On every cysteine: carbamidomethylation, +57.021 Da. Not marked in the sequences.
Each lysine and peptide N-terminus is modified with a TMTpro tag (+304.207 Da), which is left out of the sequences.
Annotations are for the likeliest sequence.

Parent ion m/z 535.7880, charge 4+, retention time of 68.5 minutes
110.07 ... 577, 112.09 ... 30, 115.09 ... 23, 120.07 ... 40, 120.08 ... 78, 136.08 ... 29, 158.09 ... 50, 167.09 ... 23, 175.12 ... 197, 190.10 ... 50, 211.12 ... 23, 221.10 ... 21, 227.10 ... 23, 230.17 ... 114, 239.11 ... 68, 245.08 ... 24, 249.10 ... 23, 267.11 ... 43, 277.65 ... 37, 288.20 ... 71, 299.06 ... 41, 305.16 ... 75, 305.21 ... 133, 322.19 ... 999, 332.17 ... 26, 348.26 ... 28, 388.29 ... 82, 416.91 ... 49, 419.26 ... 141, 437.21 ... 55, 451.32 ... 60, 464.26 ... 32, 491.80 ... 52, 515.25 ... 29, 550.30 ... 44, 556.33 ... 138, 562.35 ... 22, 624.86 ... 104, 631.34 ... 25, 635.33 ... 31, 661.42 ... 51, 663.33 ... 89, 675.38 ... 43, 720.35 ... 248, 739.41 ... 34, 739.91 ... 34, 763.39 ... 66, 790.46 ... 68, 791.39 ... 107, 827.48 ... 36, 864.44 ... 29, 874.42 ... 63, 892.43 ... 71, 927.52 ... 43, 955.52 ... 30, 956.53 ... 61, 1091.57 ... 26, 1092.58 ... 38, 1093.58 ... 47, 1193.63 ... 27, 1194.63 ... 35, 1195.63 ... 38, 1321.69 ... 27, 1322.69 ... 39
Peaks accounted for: 110.07 = imm(H) | 112.09 = imm(R-17) | 120.08 = imm(F) | 158.09 = y1-17 | 175.12 = y1 | 211.12 = int(TH-28) | 221.10 = int(TH-18) | 239.11 = int(TH) | 245.08 = int(DE) | 249.10 = int(HE-18) | 267.11 = int(HE) | 305.16 = y2-17 | 305.21 = tag ion | 322.19 = y2 | 416.91 = y7(3+) | 419.26 = b1 | 437.21 = y3 | 491.80 = y5(2+) | 515.25 = b7(2+) | 550.30 = y4 | 556.33 = y6(2+) | 562.35 = int(EK) | 624.86 = y7(2+) | 635.33 = a3 | 661.42 = int(KLD) | 663.33 = b3 | 675.38 = y8(2+) | 720.35 = b4 | 739.41 = y10(2+) | 739.91 = y10(2+) M+1 | 763.39 = a5 | 790.46 = int(EKLD) | 791.39 = b5 | 864.44 = a6 | 874.42 = b6-18 | 892.43 = b6
Putative peptide: NDEGATHEKLDFR (99%)
Elemental formula: C80[13C]14H148N22[15N]4O30
Monoisotopic mass: 2139.1206 Da
Precursor error: +1.1 ppm
Bond coverage: 11 of 12
From protein: AP-3 complex subunit delta-1 (AP3D1, O14617)
Position in protein: 1027-1039
Organism: Homo sapiens
Observed mass: 2139.123 Da
Order not shown by the fragments: D2-E3

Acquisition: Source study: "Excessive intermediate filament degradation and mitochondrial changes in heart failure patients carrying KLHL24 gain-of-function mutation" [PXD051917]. The origin of the sample is Homo sapiens. Digestion was done with trypsin. Precursors were fragmented using HCD; instrument: Orbitrap Exploris 480.